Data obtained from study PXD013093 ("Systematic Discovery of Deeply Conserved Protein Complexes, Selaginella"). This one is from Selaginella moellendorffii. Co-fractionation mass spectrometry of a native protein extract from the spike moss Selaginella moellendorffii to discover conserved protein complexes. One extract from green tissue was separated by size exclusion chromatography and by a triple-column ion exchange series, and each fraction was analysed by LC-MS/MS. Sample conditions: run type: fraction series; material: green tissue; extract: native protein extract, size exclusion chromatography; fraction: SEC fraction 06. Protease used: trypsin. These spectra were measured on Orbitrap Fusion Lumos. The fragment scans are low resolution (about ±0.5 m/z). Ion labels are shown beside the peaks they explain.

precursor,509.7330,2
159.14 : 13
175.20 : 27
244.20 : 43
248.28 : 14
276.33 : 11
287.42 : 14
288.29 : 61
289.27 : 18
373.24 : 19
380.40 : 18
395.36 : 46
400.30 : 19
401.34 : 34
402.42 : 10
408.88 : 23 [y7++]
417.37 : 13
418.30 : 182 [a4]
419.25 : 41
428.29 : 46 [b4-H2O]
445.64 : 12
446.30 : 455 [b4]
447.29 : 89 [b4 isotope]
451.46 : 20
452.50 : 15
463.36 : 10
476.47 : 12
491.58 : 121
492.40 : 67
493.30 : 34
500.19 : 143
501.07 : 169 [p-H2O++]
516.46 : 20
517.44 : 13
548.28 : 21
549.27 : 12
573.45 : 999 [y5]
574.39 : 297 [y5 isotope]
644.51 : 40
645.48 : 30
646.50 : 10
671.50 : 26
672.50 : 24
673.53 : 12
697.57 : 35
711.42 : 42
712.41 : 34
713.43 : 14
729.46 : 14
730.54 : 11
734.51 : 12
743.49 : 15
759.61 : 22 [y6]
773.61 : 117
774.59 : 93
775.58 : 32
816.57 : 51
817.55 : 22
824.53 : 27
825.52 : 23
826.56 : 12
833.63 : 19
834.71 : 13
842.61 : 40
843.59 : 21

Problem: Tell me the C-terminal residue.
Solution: Arginine (R)

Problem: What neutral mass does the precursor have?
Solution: 1017.451 Da; that is (m/z − 1.00728) times 2.

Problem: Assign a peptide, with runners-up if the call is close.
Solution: DSGWPAETR
Confidence: 99%
Close rivals: -

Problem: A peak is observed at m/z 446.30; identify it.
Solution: Peak at m/z 446.30, assigned b4: the first 4 residues (DSGW), charge 1+.

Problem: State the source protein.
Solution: H(+)-transporting two-sector ATPase (atp8, F2YIA4), residues 139 to 147.

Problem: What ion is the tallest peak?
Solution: The ion observed at m/z 573.45 is y5. It represents the last 5 residues (PAETR), charge 1+.